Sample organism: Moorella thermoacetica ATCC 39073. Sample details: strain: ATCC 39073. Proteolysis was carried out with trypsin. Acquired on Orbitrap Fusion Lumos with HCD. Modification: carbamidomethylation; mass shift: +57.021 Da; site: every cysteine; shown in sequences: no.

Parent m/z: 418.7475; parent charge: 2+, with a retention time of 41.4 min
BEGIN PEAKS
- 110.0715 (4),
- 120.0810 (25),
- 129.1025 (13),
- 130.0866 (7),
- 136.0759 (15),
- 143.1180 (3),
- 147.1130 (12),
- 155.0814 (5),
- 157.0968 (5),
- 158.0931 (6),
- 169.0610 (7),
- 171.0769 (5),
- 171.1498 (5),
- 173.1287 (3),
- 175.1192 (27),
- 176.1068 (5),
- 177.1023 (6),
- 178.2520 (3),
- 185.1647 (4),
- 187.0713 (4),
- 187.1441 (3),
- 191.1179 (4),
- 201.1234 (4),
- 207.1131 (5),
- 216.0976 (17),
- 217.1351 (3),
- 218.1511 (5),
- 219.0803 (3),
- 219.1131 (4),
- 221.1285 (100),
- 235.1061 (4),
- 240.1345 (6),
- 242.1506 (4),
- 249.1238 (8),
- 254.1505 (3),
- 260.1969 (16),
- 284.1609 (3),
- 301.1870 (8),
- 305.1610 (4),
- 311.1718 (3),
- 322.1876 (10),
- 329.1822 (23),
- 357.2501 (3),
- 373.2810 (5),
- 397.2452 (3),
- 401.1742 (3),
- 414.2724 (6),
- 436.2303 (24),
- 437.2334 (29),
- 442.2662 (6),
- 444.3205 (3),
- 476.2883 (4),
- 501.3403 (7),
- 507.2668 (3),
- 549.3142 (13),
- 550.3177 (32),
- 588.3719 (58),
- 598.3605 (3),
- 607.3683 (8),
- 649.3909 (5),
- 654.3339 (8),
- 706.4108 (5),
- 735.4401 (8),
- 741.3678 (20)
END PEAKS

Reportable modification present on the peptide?
None.

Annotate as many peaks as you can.
147.1130 is y1 +K, 260.1969 is y2 +L, 373.2810 is y3 +L, 444.3205 is y4 +A, 501.3403 is y5 +G, 588.3719 is y6 +S, 735.4401 is y7 +F, 249.1238 is b2 +TF, 129.1025 is y1-H2O, 130.0866 is y1-NH3, 221.1285 is a2, 216.0976 is int SGA, 242.1506 is int GAL, 329.1822 is int SGAL, 120.0810 is immonium F

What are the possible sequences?
TFSGALLK
Conf.: 99%